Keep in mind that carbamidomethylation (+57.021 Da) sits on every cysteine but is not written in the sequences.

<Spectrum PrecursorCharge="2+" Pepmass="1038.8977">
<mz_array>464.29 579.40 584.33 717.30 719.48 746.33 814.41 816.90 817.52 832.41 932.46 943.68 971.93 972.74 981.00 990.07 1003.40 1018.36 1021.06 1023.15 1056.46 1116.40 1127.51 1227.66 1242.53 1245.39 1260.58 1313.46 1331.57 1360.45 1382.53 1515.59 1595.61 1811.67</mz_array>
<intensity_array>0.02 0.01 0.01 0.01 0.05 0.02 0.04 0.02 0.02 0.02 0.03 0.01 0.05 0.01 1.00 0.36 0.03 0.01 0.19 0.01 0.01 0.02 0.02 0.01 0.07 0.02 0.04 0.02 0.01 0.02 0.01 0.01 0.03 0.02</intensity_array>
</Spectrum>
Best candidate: ENSRDDDELADAS(+79.97)DSETK, 0.95
Chemical formula: C76H122N23O43P | Mass error: +0.2 ppm | Bond coverage: 7 of 17 | Measured neutral mass: 2075.781 Da
Interpreted peaks: precursor-H3PO4²⁺ (990.07), b11-H2O (1242.53), y7-H3PO4 (719.48), b7-H2O (814.41), b11 (1260.58), b14-H2O (1595.61), y9 (1003.40), y8 (932.46), b10-H2O (1127.51), y7 (817.52), b12-H2O (1313.46), y4 (464.29), y6 (746.33), b16-H2O (1811.67), b9-H2O (1056.46), b12 (1331.57), b5-H2O (584.33), b14-H3PO4 (1515.59), y5 (579.40), b6 (717.30)

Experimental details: Biological source: Arabidopsis thaliana. Guard cell protoplasts, TCA precipitation, urea lysis, reduction/alkylation, Lys-C/trypsin digestion, HAMMOC titania phosphopeptide enrichment, nanoLC C18 (80 min gradient), LTQ-Orbitrap DDA. The sample: material: guard cell protoplasts; extract: phosphopeptide enrichment (HAMMOC titania). Digestion of the proteins employed trypsin. Recorded on LTQ Orbitrap. Fragment m/z values are accurate only to about 0.5.